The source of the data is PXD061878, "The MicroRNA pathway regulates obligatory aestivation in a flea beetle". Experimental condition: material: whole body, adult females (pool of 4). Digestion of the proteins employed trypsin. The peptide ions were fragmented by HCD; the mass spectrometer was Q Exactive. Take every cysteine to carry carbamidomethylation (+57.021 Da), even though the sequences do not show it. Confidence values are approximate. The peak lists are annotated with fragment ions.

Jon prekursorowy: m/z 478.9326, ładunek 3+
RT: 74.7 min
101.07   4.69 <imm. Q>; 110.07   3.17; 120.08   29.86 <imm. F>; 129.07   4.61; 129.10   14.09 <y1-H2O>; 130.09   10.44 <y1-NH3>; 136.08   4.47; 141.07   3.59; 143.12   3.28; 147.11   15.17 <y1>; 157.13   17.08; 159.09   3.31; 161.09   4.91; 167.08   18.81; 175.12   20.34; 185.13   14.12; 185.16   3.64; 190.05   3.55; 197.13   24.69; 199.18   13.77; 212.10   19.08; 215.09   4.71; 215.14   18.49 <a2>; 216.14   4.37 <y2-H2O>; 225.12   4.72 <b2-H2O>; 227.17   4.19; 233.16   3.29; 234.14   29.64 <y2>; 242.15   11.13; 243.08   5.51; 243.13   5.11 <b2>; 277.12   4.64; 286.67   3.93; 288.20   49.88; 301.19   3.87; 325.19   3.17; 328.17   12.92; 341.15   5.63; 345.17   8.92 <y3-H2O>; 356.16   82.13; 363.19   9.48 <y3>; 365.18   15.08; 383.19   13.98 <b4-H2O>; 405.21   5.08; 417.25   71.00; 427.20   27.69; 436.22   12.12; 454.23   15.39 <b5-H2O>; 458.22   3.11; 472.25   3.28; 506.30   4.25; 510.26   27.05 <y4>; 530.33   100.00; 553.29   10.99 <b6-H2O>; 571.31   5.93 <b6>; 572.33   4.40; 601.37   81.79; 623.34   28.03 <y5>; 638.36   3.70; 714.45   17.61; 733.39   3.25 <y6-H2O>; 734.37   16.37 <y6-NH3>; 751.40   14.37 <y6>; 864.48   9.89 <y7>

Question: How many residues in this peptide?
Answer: Its length is 13 residues.

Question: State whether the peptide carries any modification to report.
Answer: No, none.

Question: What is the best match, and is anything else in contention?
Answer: EIGTAVLQLFESK (prob. 99%)

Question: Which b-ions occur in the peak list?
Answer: b2 and b6.

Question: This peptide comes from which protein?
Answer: Rieske domain-containing protein (PSYICH_LOCUS3349, A0A9P0CKT7), residues 336 to 348.

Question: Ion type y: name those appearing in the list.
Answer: y1, y2, y3, y4, y5, y6 and y7.